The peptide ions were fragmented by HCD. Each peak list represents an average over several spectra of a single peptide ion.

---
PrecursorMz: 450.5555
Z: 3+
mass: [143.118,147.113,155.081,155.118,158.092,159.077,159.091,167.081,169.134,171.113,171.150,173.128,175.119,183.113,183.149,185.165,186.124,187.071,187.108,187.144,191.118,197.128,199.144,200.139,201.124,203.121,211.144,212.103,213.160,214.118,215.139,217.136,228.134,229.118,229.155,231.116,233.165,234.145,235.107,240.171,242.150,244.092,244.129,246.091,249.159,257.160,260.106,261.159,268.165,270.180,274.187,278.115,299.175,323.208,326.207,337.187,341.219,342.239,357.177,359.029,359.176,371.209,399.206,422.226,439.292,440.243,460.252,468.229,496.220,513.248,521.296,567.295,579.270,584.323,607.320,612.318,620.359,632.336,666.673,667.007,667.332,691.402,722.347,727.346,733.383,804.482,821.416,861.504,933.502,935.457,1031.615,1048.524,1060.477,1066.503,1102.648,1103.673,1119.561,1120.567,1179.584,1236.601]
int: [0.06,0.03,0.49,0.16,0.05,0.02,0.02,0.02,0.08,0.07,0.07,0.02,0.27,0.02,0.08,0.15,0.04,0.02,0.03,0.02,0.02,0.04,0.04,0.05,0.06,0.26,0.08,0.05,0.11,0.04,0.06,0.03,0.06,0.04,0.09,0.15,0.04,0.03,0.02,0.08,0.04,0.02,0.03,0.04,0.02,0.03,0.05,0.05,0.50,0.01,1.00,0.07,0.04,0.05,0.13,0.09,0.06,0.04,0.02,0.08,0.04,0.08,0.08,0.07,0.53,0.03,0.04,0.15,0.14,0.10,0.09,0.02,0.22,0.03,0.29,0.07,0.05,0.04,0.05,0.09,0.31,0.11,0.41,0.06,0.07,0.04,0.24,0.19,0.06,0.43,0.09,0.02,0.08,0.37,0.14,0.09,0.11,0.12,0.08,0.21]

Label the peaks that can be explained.
  175.119 y1
  274.187 y2
  460.252 y4
  607.320 y5
  722.347 y6
  821.416 y7
  935.457 y8
  468.229 y8^2+
  155.081 b2
  268.165 b3
  158.092 y1-NH3
  257.160 y2-NH3
  371.209 y3-H2O
  240.171 a3

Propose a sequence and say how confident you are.
PGLM[Oxidation]NVDFADVR (almost certain, 99%)

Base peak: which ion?
You are looking at y2 at m/z 274.187, which corresponds to the last 2 residues (VR), charge 1+.